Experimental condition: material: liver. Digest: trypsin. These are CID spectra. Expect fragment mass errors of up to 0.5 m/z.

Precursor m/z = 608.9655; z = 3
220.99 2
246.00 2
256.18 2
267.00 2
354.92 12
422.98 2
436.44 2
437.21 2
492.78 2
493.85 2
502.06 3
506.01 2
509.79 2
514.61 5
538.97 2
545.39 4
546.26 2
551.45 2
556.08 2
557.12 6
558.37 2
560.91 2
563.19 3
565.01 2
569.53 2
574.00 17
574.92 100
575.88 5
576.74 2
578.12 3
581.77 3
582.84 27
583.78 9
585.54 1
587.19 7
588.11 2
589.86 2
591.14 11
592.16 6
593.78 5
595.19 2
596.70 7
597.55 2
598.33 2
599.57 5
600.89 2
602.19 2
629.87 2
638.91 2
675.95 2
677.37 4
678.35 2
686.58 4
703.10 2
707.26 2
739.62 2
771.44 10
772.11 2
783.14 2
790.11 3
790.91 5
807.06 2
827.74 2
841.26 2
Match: (+57.02)-LIHEGGAHIYVC(+57.02)GDAR
Estimated confidence: 0.70
Lower-ranked matches: LIHEGGAH(+57.02)IYVC(+57.02)GDAR - 0.05; something unlisted - 0.25
Positional isomers that this scan does not fully resolve.
Fragment ions, assuming the first: {"b10++": 574.92, "y14++": 771.44, "y6": 677.37, "y5": 578.12, "y13++": 703.10, "y6 iso1": 678.35}